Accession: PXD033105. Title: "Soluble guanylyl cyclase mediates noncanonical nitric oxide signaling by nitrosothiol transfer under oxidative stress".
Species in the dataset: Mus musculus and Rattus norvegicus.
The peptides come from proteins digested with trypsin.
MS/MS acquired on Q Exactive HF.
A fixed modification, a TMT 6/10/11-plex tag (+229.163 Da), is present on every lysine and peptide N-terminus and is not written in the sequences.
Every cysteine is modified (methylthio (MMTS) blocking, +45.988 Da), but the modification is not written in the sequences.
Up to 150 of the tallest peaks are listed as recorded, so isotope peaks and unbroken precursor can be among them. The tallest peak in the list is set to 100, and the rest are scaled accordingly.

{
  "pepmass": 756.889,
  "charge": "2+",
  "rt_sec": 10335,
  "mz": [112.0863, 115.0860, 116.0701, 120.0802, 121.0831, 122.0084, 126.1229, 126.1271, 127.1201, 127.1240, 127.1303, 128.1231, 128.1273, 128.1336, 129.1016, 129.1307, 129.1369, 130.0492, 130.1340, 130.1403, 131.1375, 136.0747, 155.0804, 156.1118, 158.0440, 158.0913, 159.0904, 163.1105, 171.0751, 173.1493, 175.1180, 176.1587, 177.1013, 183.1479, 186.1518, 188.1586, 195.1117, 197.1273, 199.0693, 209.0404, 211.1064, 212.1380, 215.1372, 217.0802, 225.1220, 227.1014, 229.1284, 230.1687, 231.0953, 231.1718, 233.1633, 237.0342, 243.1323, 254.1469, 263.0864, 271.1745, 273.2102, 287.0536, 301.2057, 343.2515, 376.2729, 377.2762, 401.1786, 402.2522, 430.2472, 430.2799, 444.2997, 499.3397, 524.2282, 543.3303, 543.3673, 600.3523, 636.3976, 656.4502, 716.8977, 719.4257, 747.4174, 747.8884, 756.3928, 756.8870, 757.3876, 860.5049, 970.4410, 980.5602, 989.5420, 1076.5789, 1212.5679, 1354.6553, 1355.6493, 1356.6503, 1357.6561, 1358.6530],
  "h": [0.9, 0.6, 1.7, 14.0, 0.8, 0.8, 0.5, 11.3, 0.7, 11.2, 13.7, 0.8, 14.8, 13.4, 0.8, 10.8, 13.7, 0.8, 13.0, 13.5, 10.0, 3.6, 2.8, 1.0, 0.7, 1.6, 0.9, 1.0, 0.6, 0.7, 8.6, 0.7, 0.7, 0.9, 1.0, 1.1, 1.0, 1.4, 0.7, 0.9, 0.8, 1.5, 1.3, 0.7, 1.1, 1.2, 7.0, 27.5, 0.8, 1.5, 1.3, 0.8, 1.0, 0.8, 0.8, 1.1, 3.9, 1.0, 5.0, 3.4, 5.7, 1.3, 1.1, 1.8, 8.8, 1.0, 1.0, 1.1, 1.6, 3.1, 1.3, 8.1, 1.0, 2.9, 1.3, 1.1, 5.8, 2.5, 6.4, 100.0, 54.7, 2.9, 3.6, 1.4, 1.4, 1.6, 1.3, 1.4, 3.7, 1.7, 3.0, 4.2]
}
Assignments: 175.1180 y1; 524.2282 y4; 970.4410 y8; 1212.5679 y10; 301.2057 b1; 430.2472 b2; 543.3303 b3; 600.3523 b4; 747.4174 b5; 860.5049 b6; 989.5420 b7; 1076.5789 b8; 158.0913 y1-NH3; 271.1745 y2-NH3; 273.2102 a1; 402.2522 a2; 719.4257 a5; 747.8884 precursor-H2O^2; 756.8870 precursor^2; 199.0693 int. ES-H2O; 209.0404 int. SC-CO; 215.1372 int. EL-CO; 217.0802 int. ES; 225.1220 int. EL-H2O; 237.0342 int. SC; 243.1323 int. EL; 263.0864 int. CL; 112.0863 immonium R-NH3; 120.0802 immonium F; 230.1687 whole tag; 126.1229 tag reporter; 126.1271 tag reporter; 127.1201 tag reporter; 127.1240 tag reporter; 127.1303 tag reporter; 128.1231 tag reporter; 128.1273 tag reporter; 128.1336 tag reporter; 129.1307 tag reporter; 129.1369 tag reporter; 130.1340 tag reporter; 130.1403 tag reporter; 131.1375 tag reporter; 121.0831 immonium F 13C; 231.1718 whole tag 13C; 757.3876 precursor^2 13C
Shortlist: {"AELGFLESCLR": "near certain"}
Modifications: only the fixed ones | Molecular formula: C63[13C]4H110N15[15N]O19S2 | Backbone bonds with an ion: 9 of 10 | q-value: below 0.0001 | Precursor neutral mass: 1511.763 Da